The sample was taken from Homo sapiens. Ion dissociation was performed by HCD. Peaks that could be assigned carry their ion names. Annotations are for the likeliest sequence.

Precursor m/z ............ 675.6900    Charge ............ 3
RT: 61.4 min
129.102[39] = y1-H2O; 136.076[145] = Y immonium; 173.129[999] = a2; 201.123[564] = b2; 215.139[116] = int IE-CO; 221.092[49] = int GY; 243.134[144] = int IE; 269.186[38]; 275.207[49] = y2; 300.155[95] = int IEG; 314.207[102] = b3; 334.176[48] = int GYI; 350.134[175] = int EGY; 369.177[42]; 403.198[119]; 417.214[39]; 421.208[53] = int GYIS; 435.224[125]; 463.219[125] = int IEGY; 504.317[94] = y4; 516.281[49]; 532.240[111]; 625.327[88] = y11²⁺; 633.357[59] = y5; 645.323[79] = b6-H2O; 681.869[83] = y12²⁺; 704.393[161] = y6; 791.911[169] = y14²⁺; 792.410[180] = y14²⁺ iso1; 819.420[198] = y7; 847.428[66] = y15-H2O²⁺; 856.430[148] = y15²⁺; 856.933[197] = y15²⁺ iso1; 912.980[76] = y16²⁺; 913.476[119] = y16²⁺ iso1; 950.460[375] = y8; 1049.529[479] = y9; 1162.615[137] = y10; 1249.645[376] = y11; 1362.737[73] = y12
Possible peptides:
#1 SLIEGYISIVMDAETQKK - 99%
Modifications: none
Precursor error: -0.9 ppm
Explained intensity: 92%
Order not fixed by the main ion series: S1-L2, G5-Y6, T15-Q16